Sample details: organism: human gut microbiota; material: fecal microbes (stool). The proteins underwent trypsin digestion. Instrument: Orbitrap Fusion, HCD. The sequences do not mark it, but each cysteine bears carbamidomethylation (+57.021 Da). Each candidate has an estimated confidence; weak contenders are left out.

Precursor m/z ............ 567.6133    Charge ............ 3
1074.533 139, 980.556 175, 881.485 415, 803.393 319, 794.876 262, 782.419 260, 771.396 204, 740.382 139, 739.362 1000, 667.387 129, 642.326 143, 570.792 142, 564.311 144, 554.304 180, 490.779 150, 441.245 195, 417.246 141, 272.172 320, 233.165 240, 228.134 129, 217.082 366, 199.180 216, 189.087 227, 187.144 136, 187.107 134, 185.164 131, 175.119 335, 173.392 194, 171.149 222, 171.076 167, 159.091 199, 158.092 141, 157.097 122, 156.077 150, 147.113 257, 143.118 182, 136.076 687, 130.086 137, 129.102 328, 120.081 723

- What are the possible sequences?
  TDENNFVVDLHLER
ID confidence: 0.99

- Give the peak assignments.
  {"immonium F": 120.081, "y1-NH3": 158.092, "y1": 175.119, "a2": 189.087, "b2": 217.082, "y3": 417.246, "y7(2+)": 441.245, "y8(2+)": 490.779, "y4": 554.304, "y9(2+)": 564.311, "y5": 667.387, "y6": 782.419, "y7": 881.485, "y8": 980.556}

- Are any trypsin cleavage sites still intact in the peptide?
  Missed cleavages: none.

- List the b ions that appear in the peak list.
  b2.

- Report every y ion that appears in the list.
  y1, y3, y4, y5, y6, y7, y8 and y9.